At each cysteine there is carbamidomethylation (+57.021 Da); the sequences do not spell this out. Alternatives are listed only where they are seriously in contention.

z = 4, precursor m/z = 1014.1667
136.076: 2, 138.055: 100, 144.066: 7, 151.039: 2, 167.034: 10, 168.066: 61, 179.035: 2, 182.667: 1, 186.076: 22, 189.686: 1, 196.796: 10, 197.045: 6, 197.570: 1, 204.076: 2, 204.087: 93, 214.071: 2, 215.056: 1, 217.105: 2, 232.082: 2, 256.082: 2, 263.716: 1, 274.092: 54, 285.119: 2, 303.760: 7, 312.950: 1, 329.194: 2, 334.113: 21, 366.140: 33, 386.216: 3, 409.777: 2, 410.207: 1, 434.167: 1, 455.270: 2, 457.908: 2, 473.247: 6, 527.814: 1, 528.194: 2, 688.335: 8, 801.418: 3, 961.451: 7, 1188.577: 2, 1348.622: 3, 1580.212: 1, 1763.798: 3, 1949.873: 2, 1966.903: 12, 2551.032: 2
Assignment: NSTLCNLCIGSASGPGR plus an N-glycan near 2288 Da; its composition is open, taking the precursor as the M+2 isotope peak (prob. 90%)
Neutral mass: 4052.638 Da
Peak annotations: 138.055 is ox HexNAc fragment, 144.066 is ox HexNAc fragment, 168.066 is ox HexNAc-2H2O, 186.076 is ox HexNAc-H2O, 204.087 is ox HexNAc, 274.092 is ox NeuAc-H2O, 285.119 is b(3)-H2O, 329.194 is y(3), 366.140 is ox HexHexNAc, 386.216 is y(4), 473.247 is y(5), 528.194 is ox Hex2HexNAc, 688.335 is y(8), 801.418 is y(9), 961.451 is y(10), 1188.577 is y(12), 1348.622 is y(13), 1763.798 is Y0, 1966.903 is Y1

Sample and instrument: Species of origin: Equus caballus. The protein sample was treated with trypsin for digestion. Which instrument? Q Exactive HF.